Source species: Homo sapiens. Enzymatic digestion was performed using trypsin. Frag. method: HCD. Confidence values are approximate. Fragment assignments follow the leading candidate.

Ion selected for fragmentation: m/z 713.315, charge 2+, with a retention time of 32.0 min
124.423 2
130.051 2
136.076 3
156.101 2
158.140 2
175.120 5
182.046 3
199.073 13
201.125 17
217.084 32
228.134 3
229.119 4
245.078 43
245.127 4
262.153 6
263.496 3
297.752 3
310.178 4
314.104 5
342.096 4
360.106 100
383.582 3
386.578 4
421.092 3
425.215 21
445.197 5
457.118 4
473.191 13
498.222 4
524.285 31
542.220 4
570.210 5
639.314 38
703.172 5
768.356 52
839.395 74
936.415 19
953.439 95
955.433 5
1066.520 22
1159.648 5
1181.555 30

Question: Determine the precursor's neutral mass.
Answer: (m/z − 1.00728) × 2 = 1424.615 Da.

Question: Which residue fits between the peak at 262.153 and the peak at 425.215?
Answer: The gap amounts to 163.062; the matching residue is tyrosine (Y) at residue mass 163.063.

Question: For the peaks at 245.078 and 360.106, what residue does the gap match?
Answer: The spacing comes out at 115.028. That corresponds to aspartate (D), residue mass 115.027.

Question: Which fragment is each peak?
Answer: 175.120 (y1); 262.153 (y2); 425.215 (y3); 524.285 (y4); 639.314 (y5); 768.356 (y6); 839.395 (y7); 953.439 (y8); 1066.520 (y9); 1181.555 (y10); 245.078 (b2); 360.106 (b3); 473.191 (b4); 245.127 (y2-NH3); 936.415 (y8-NH3); 342.096 (b3-H2O); 570.210 (b5-NH3); 217.084 (a2); 445.197 (a4); 201.125 (DL-CO internal); 228.134 (LN internal); 229.119 (DL internal); 136.076 (immonium Y)

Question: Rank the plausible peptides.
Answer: N[+0.9840]EDLNAEDVYSR
Est. probability: 99%

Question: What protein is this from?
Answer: Lanosterol 14-alpha demethylase (CYP51A1, Q16850), residues 128 to 139.

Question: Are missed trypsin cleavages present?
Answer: No missed cleavages.